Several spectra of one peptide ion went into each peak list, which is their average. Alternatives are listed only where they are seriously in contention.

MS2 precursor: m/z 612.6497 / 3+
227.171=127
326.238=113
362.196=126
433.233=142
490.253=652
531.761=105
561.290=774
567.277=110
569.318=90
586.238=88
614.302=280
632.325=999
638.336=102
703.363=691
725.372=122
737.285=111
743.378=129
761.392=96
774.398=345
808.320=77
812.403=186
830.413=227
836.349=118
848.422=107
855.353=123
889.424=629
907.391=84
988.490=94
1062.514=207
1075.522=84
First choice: LLVSSSSSSVDAAAAGAGASK
Probability correct: 99%
Alternative assignments: nothing close
Modifications: none
Monoisotopic mass: 1834.9272 Da
Intensity explained: 79%
Order taken from the database: G18-K21
Assigned peaks: 362.196 [y4], 433.233 [y5], 490.253 [y6], 561.290 [y7], 632.325 [y8], 703.363 [y9], 774.398 [y10], 889.424 [y11], 988.490 [y12], 1075.522 [y13], 227.171 [b2], 326.238 [b3], 761.392 [b8], 848.422 [b9], 1062.514 [b11], 569.318 [b6-H2O], 743.378 [b8-H2O], 830.413 [b9-H2O]

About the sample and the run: Sample: Zea mays. Fragmentation method: CID.